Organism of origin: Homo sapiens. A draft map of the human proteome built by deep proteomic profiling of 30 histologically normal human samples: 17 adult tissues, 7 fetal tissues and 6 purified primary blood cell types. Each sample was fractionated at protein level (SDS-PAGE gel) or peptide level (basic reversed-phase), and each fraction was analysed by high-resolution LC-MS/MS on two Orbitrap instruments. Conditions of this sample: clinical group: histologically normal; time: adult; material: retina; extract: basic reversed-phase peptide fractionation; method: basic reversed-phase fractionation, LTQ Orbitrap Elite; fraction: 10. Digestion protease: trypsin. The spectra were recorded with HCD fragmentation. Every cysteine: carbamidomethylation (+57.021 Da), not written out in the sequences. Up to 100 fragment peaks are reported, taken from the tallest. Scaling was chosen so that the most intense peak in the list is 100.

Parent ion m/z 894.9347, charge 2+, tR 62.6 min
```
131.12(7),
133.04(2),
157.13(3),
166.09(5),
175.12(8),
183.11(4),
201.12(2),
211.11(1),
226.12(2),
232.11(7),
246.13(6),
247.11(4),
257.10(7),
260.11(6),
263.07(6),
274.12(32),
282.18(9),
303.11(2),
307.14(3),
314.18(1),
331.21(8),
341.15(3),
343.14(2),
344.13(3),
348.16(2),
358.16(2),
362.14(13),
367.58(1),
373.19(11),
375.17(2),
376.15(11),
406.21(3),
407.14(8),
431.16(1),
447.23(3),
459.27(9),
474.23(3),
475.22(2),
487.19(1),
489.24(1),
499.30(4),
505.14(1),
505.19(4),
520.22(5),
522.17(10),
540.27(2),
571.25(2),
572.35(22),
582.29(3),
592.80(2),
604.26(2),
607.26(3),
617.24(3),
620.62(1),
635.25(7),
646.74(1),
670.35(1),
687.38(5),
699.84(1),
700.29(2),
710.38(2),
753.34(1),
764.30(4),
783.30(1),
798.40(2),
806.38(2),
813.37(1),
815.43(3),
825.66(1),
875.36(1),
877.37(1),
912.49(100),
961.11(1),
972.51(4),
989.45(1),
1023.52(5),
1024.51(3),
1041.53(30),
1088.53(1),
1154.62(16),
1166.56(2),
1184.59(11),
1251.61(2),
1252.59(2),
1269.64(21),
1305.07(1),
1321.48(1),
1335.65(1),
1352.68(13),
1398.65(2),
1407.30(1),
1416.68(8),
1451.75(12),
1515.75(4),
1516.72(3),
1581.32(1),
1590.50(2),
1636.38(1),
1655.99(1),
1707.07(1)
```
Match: ICVM(ox)DLEPQDIQGVR - confident, 99%
Mods: oxidation on M4 | Theoretical neutral mass: 1787.8546 Da | Precursor mass error: +0.1 ppm | Intensity explained: 76% | Cleavages seen: 12 of 14 | Organism: Homo sapiens
Peak labels:
- 912.49: y8
- 274.12: b2
- 1041.53: y9
- 572.35: y5
- 1269.64: y11
- 1154.62: y10
- 1352.68: y12-CH4SO
- 362.14: internal-VM(ox)D
- 1451.75: y13-CH4SO
- 373.19: b3
- 376.15: internal-M(ox)DL
- 522.17: internal-CVM(ox)D
- 459.27: y4
- 1416.68: y12
- 331.21: y3
- 407.14: internal-CVM(ox)
- 175.12: y1
- 232.11: internal-CV-CO
- 635.25: b5
- 263.07: internal-M(ox)D
- 246.13: a2
- 260.11: internal-CV
- 687.38: y6
- 520.22: b4
- 1023.52: y9-H2O
- 247.11: internal-VM(ox)
- 505.19: internal-M(ox)DLE
- 1515.75: y13
- 607.26: a5
- 582.29: internal-PQDIQ
- 1024.51: y9-NH3
- 341.15: internal-PQD
- 617.24: b5-H2O
- 815.43: y7
- 133.04: imm(C(cam))
- 358.16: internal-DLE
- 475.22: internal-VM(ox)DL
- 571.25: b5-CH4SO
- 226.12: internal-PQ
- 798.40: y7-NH3
- 670.35: y6-NH3
- 877.37: b7
- 699.84: y12-H2O++
- 314.18: y3-NH3